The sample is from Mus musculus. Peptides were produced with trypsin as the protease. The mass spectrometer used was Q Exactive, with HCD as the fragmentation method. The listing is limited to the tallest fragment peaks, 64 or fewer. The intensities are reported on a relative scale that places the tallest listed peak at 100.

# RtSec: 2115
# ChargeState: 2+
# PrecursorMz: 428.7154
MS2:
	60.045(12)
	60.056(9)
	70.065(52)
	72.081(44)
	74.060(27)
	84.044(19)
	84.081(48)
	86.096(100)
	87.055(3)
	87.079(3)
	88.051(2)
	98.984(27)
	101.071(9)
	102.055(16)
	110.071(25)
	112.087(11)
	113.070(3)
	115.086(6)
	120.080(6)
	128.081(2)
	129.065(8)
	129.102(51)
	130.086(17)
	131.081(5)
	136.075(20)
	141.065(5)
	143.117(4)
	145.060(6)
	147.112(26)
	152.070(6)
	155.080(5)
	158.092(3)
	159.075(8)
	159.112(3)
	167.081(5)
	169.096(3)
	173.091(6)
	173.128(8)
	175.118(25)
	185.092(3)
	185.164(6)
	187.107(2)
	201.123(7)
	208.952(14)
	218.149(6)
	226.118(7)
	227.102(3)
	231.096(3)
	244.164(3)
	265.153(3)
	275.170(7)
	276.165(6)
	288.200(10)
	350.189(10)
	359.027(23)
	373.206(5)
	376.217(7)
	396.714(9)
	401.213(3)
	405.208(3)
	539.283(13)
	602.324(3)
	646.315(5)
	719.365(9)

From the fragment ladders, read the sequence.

Neutral precursor mass: 855.416 Da, from m/z 428.7154 at charge 2+.

y-ion ladder, read starting at the C-terminus, from H2O plus a proton (19.018):
y1 147.112: +128.094 = K
y2 218.149: +71.037 = A
y3 275.170: +57.021 = G
y4 376.217: +101.047 = T
y5 539.283: +163.066 = Y
From the last y ion to the whole peptide (MH+): 317.14 = a gap (residues unknown)

So far the sequence reads [317.14 Da]YTGAK, with masses in place of the unread parts.

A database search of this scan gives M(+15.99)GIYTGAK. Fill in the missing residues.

317.14: M(+15.99)GI, 317.141 by calculation
Calculated mass 855.416 Da; observed 855.416 Da.

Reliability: 0.99
Fragment annotation: 147.11 [y1 +K], 218.15 [y2 +A], 275.17 [y3 +G], 376.22 [y4 +T], 539.28 [y5 +Y], 129.10 [y1-H2O], 130.09 [y1-NH3], 201.12 [y2-NH3], 141.07 [b2-CH4SO], 646.32 [b7-CH4SO], 396.71 [precursor-CH4SO++], 74.06 [imm. T], 84.08 [imm. K-NH3], 86.10 [imm. L/I], 136.08 [imm. Y]